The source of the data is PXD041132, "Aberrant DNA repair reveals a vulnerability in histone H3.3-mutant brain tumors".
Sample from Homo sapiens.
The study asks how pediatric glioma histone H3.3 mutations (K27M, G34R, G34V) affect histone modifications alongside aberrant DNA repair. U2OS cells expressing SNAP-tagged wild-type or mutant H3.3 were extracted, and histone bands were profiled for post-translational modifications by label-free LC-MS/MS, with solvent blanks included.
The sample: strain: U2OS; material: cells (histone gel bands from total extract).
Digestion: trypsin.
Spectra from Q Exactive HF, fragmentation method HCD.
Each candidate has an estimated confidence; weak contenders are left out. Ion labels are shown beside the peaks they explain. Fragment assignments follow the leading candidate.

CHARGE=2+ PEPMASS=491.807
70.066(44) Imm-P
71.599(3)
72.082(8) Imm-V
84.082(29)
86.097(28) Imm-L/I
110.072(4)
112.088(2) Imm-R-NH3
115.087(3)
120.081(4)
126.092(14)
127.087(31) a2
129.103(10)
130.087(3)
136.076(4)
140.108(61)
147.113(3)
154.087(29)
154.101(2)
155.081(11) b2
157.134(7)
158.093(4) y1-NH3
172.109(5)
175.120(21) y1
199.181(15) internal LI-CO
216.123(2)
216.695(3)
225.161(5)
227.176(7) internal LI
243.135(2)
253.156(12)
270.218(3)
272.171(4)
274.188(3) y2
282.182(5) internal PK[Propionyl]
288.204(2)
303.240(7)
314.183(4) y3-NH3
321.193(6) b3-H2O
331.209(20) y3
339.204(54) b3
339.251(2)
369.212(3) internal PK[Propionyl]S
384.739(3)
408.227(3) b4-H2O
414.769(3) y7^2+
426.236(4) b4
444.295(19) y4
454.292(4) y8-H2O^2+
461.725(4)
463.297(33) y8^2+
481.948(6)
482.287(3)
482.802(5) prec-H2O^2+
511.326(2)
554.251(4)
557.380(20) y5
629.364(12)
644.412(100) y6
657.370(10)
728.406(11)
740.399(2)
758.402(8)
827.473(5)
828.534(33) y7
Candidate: GPK[Propionyl]SLIGVR, 0.90
PTMs: propionylation on K3 | Elemental formula: C44H79N13O12 | Share of listed intensity explained: 62% | Cleavages seen: 8 of 8 | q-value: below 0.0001 | From protein: UTP--glucose-1-phosphate uridylyltransferase (UGP2, Q16851) | Position in protein: 125-133 | Precursor neutral mass: 981.599 Da